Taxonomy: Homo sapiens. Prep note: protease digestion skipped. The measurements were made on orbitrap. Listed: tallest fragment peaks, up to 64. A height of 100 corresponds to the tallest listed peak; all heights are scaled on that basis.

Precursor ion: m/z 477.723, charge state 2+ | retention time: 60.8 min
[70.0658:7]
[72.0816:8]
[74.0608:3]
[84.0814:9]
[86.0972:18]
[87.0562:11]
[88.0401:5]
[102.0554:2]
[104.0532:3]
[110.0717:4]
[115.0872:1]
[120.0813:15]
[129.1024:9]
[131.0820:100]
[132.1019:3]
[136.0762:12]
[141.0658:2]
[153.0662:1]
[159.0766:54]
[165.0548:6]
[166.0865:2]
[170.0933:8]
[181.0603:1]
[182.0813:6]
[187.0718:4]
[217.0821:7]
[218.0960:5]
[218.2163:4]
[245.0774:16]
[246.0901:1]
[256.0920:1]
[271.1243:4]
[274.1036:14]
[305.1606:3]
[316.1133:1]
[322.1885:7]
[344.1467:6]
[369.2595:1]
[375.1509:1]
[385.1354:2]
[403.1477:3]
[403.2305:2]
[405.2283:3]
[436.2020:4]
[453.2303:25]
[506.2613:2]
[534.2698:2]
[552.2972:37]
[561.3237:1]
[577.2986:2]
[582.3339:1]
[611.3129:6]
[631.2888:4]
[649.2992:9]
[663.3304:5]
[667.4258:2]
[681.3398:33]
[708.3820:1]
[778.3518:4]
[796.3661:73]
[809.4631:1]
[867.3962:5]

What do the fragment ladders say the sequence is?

The neutral mass of the precursor (m/z 477.723, 2+) is 953.431 Da.

Stepping through the y ions from the C-terminus, beginning from water plus a proton (19.018):
y1 166.0865: +147.0687 = F
y2 322.1885: +156.1020 = R
y3 453.2303: +131.0418 = M
y4 552.2972: +99.0669 = V
y5 681.3398: +129.0426 = E
y6 796.3661: +115.0263 = D
y7 867.3962: +71.0301 = A
Remaining mass between the last y ion and MH+: 87.04 = S

b series, read from the N-terminus, beginning at a proton (1.007):
b2 159.0766: +158.0693 = a gap (could be A + S, or G + T, in either order)
b3 274.1036: +115.0270 = D
b4 403.1477: +129.0441 = E

The peptide that matches is SADEVMRF, with a calculated mass of 953.428 Da.

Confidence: 99%
Assigned peaks:
131.0820 a2
796.3661 y6
159.0766 b2
552.2972 y4
681.3398 y5
453.2303 y3
245.0774 int DE
120.0813 imm(F)
274.1036 b3
72.0816 imm(V)
322.1885 y2
217.0821 int DE-CO
344.1467 int DEV
663.3304 y5-H2O
88.0401 imm(D)
867.3962 y7
778.3518 y6-H2O
187.0718 int AD
436.2020 y3-NH3
305.1606 y2-NH3
104.0532 imm(M)
403.1477 b4
141.0658 b2-H2O
166.0865 y1
385.1354 b4-H2O
102.0554 imm(E)
375.1509 a4
316.1133 int ADE
256.0920 b3-H2O